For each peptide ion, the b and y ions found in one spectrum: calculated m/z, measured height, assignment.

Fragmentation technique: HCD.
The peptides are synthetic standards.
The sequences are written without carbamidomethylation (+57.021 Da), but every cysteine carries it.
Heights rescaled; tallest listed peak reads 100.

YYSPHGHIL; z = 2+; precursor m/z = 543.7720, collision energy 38
132.1019 -- 100 "y1"; 245.1860 -- 15 "y2"; 288.6663 -- 15 "y5++"; 327.1339 -- 35 "b2"; 337.1927 -- 11 "y6++"; 382.2449 -- 24 "y3"; 439.2664 -- 35 "y4"; 576.3253 -- 32 "y5"; 673.3780 -- 37 "y6"; 705.2991 -- 10 "b6";
760.4100 -- 28 "y7"; 842.3580 -- 11 "b7"; 923.4734 -- 10 "y8"

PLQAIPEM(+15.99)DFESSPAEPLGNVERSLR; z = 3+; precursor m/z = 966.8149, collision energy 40
175.1190 -- 97 "y1"; 211.1441 -- 46 "b2"; 288.2030 -- 9 "y2"; 339.2027 -- 19 "b3"; 375.2350 -- 17 "y3"; 410.2398 -- 19 "b4"; 522.3015 -- 12 "y9++"; 531.3362 -- 15 "y4"; 570.8278 -- 81 "y10++"; 719.3940 -- 69 "y13++";
762.9101 -- 31 "y14++"; 806.4261 -- 61 "y15++"; 870.9474 -- 29 "y16++"; 944.4816 -- 100 "y17++"; 1001.9951 -- 20 "y18++"; 1140.6484 -- 31 "y10"; 1188.5604 -- 14 "y21++"

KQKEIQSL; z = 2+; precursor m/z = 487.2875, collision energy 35
132.1019 -- 2 "y1"; 219.1339 -- 2 "y2"; 359.2107 -- 1 "y6++"; 378.2242 -- 2 "b6++"; 421.7402 -- 1 "b7++"; 423.2400 -- 1 "y7++"; 845.4727 -- 100 "y7"